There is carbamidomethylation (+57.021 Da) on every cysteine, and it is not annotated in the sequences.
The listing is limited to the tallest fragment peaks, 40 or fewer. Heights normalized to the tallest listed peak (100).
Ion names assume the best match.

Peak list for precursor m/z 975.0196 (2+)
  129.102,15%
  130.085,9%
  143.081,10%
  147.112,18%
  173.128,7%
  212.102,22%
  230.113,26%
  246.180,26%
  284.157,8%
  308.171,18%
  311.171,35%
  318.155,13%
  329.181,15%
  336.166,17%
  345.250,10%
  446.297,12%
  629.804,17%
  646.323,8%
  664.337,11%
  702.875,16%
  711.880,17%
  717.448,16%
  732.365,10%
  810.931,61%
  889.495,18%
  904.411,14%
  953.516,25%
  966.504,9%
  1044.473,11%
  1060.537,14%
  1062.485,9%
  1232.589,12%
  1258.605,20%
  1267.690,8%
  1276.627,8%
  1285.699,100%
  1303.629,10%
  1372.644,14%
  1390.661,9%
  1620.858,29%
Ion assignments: 147.112 (y1 +K), 246.180 (y2 +V), 345.250 (y3 +V), 446.297 (y4 +T), 717.448 (y7 +ASL), 889.495 (y9 +GD), 1285.699 (y13), 711.880 (y14^2 +H), 1620.858 (y16 +PT), 810.931 (y16^2), 143.081 (b1 +(carb)-V), 230.113 (b2 +S), 329.181 (b3 +V), 664.337 (b6 +PTH), 1060.537 (b10), 1232.589 (b12 +GD), 1303.629 (b13 +A), 1390.661 (b14 +S), 129.102 (y1-H2O), 130.085 (y1-NH3), 1267.690 (y13-H2O), 702.875 (y14-H2O^2), 212.102 (b2-H2O), 311.171 (b3-H2O), 646.323 (b6-H2O), 1372.644 (b14-H2O), 966.504 (parent-NH3^2), 318.155 (internal PTH-H2O), 336.166 (internal PTH)
Top candidate: (carb)-VSVPTHPEAVGDASLTVVK
How sure: 75%

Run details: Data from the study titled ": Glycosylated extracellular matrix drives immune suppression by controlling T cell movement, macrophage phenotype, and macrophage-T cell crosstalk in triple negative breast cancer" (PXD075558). The biological source of the sample is Homo sapiens. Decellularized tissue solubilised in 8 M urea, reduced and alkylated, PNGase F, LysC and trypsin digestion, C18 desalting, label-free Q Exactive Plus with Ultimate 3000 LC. Digestion was done with trypsin.